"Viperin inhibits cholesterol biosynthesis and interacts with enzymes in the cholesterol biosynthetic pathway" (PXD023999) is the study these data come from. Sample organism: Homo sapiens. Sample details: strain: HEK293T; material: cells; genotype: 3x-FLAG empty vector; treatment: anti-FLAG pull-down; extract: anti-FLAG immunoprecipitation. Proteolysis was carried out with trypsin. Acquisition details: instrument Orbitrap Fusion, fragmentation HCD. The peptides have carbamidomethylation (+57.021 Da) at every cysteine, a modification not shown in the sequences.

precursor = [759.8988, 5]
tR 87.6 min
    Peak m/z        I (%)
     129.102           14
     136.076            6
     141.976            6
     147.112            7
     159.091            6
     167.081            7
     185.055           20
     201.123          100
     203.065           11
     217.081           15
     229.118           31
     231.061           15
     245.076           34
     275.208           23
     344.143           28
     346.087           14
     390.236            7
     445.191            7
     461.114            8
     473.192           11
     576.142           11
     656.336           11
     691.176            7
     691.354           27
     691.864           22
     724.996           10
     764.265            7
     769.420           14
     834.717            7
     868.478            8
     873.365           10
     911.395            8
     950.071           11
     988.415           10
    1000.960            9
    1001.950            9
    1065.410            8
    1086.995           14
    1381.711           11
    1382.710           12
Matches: {"DLDEMDDDDDDDDVGDHDDDHPGMEVVLHEDKK": "fairly high"}
Modifications: none; Formula: C151H223N41O70S2; Error: -0.4 ppm; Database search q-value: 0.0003; Order not fixed by the main ion series: D1-L2, M5-D9, D10-V14, G15-D16, H17-H21, P22-V26, H29-E30
Peaks accounted for:
| m/z | ion |
|---|---|
| 147.112 | y1 |
| 275.208 | y2 |
| 390.236 | y3 |
| 656.336 | y5 |
| 769.420 | y6 |
| 868.478 | y7 |
| 1381.711 | y12 |
| 691.354 | y12 2+ |
| 1000.960 | y17 2+ |
| 1086.995 | y19 2+ |
| 724.996 | y19 3+ |
| 911.395 | y24 3+ |
| 229.118 | b2 |
| 344.143 | b3 |
| 473.192 | b4 |
| 129.102 | y1-H2O |
| 201.123 | a2 |
| 445.191 | a4 |
| 203.065 | int DD-CO |
| 217.081 | int DE-CO |
| 231.061 | int DD |
| 245.076 | int DE |
| 346.087 | int DDD |
| 461.114 | int DDDD |
| 1382.710 | y12 13C |